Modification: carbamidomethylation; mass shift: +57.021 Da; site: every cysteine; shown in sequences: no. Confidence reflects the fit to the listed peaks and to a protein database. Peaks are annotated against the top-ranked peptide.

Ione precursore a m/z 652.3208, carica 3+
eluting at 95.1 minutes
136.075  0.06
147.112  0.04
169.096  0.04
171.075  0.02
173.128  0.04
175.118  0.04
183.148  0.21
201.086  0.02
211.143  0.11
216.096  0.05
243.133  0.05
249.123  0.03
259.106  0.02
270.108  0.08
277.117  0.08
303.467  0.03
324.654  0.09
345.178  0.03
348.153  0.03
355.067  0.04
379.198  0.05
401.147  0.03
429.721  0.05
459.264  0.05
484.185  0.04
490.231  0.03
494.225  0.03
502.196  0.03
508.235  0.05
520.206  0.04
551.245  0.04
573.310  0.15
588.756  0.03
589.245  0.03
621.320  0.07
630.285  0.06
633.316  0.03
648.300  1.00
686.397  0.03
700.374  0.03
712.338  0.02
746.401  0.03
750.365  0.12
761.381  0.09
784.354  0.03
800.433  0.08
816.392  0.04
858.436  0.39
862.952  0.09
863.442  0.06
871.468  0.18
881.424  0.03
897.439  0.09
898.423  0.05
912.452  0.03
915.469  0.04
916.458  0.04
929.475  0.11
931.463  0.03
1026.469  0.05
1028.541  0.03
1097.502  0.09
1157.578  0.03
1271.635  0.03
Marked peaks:
mz,ion
136.075,immonium Y
147.112,y1
169.096,AP internal
183.148,PL-CO internal
201.086,EA internal
211.143,PL internal
243.133,IE internal
249.123,EF-CO internal
259.106,EF-H2O internal
270.108,PGD internal
277.117,EF internal
324.654,y6 2+
345.178,b3
348.153,FEA internal
379.198,y3
401.147,PGDM internal
429.721,y8 2+
490.231,b4-H2O
494.225,y4
502.196,PGDMT internal
508.235,b4
551.245,y5
621.320,b5
630.285,y6-H2O
648.300,y6
750.365,b6
761.381,y7
858.436,y8
897.439,b7
912.452,y9-NH3
929.475,y9
1026.469,b8
1097.502,b9
Putative peptide: TDKYIEFEAPLPGDMTK - 0.99
Formula: C88H135N19O29S
Calculated mass: 1953.9394 Da
Share of listed intensity explained: 69%
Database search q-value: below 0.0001
Protein: Pseudouridine synthase (BATR1942_05525, A0ABM5LW04)
Location: 278-294
Measured neutral mass: 1953.941 Da
Probably mixed in: TNPFRAEVLENINLNGR [z=3] - y1 175.118, b2 216.096, y4 459.264, y5 573.310, y6 686.397, y7 800.433, b7 816.392, b8 915.469, b11 1271.635

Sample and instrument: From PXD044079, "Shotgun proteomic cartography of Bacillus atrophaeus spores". Biological source: Bacillus atrophaeus ATCC 9372. Sample conditions: strain: ATCC 9372; material: spores; extract: SDS-PAGE single band, trypsin digest. Protease: trypsin. Spectra from Q Exactive HF.